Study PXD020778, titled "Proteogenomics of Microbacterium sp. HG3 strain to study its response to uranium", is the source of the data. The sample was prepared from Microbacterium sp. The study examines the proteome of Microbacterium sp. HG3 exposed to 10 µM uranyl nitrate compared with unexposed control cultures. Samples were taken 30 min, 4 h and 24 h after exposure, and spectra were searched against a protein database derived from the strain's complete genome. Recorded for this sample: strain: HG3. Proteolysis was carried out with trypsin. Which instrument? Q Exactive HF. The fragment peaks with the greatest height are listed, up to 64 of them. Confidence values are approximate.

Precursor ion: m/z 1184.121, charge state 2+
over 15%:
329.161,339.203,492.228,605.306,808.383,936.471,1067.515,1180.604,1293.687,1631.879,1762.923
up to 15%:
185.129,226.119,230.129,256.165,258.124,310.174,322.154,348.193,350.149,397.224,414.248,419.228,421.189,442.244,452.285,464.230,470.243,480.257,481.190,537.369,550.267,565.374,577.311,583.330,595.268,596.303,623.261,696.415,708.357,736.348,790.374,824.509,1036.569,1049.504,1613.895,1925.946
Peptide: IAAWYMPQIILMKPDGTQYK, secure
Formula: C111H171N25O28S2; Monoisotopic mass: 2366.2167 Da; Share of listed intensity explained: 85%; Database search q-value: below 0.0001; Precursor neutral mass: 2366.227 Da; Order not fixed by the main ion series: I1-A2, P7-I9, P14-D15, G16-Q18, Y19-K20
Interpreted peaks: 185.129: b2; 226.119: int PQ; 230.129: int AW-CO; 256.165: b3; 258.124: int AW; 310.174: y2; 322.154: int WY-CO; 329.161: int AAW; 339.203: int PQI; 350.149: int WY; 414.248: a4; 421.189: int AWY; 442.244: b4; 452.285: int PQII; 470.243: int MPQI; 481.190: int WYM; 565.374: int PQIIL; 577.311: a5; 596.303: y5; 605.306: b5; 696.415: int PQIILM; 708.357: a6; 736.348: b6; 790.374: y7-H2O; 808.383: y7; 936.471: y8; 1049.504: y9-H2O; 1067.515: y9; 1180.604: y10; 1293.687: y11; 1631.879: y14; 1762.923: y15